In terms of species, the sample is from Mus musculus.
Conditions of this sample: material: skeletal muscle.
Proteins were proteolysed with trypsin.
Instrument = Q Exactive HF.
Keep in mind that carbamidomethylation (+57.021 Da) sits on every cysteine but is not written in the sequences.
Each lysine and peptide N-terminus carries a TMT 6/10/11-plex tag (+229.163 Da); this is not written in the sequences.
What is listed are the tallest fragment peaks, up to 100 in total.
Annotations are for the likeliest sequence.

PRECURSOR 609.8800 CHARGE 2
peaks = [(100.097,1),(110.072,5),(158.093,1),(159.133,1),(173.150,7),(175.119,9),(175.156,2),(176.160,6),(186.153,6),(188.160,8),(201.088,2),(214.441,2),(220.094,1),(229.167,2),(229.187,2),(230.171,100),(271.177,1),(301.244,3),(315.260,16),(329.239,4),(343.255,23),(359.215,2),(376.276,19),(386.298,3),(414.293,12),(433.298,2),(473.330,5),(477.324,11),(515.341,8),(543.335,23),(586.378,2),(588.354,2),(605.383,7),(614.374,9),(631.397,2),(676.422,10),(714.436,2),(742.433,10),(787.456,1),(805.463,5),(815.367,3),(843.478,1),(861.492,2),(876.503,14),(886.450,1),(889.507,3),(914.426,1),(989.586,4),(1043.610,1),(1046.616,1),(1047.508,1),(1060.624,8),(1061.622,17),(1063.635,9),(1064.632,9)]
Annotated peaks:
- 376.276: y(1)
- 477.324: y(2)
- 605.383: y(3)
- 676.422: y(4)
- 805.463: y(5)
- 876.503: y(6)
- 343.255: b(1)
- 414.293: b(2)
- 543.335: b(3)
- 614.374: b(4)
- 742.433: b(5)
- 843.478: b(6)
- 588.354: y(3)-NH3
- 787.456: y(5)-H2O
- 315.260: a(1)
- 386.298: a(2)
- 515.341: a(3)
- 586.378: a(4)
- 714.436: a(5)
- 201.088: int AE
- 230.171: tag ion
Ranking:
1. LAEAQTK (0.99)
Formula: C48[13C]8H97N11[15N]2O16 | Backbone bonds with an ion: 6 of 6 | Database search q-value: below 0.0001 | Observed mass: 1217.745 Da | Order not shown by the fragments: none